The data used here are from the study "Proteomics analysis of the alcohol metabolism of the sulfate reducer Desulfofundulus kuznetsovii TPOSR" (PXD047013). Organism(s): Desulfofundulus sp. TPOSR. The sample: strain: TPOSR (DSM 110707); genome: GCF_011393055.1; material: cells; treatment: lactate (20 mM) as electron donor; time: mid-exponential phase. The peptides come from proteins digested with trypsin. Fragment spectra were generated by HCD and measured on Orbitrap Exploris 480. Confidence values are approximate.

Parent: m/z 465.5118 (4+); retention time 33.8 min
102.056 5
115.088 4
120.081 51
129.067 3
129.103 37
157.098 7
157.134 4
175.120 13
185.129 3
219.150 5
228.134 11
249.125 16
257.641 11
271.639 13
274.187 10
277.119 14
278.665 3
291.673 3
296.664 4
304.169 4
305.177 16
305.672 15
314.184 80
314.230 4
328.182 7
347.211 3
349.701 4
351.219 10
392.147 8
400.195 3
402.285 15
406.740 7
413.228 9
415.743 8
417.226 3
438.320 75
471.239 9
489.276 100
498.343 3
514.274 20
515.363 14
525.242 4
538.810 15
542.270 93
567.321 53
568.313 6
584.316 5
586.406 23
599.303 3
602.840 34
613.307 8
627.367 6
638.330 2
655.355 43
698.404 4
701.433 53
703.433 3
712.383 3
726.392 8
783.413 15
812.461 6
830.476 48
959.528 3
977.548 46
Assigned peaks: 102.056 imm(E), 115.088 a_2, 120.081 imm(F), 129.067 internal AG, 129.103 internal GV-CO, 157.098 internal GV, 157.134 internal LA-CO, 175.120 y_1, 185.129 internal LA, 228.134 internal AGV, 249.125 internal FE-CO, 271.639 b_5²⁺, 274.187 y_2, 277.119 internal FE, 304.169 internal GVF, 328.182 b_6²⁺, 351.219 y_6²⁺, 392.147 internal FED, 400.195 internal RNE, 402.285 y_3, 406.740 y_7-H2O²⁺, 413.228 b_4, 415.743 y_7²⁺, 489.276 y_8²⁺, 498.343 y_4-NH3, 514.274 a_5, 515.363 y_4, 525.242 b_5-NH3, 538.810 y_9²⁺, 542.270 b_5, 567.321 y_10²⁺, 586.406 y_5, 602.840 y_11²⁺, 638.330 b_6-NH3, 655.355 b_6, 701.433 y_6, 726.392 b_7, 783.413 b_8, 812.461 y_7-H2O, 830.476 y_7, 959.528 y_8-H2O, 977.548 y_8
Candidate: AARNELAGVFEDALKVR
How sure: confident, 99%
Molecular formula: C81H135N25O25; Monoisotopic mass: 1858.0061 Da; Mass error: +6.4 ppm; Matched intensity: 76%; Bonds covered: 13 of 16; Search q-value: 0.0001; Measured neutral mass: 1858.018 Da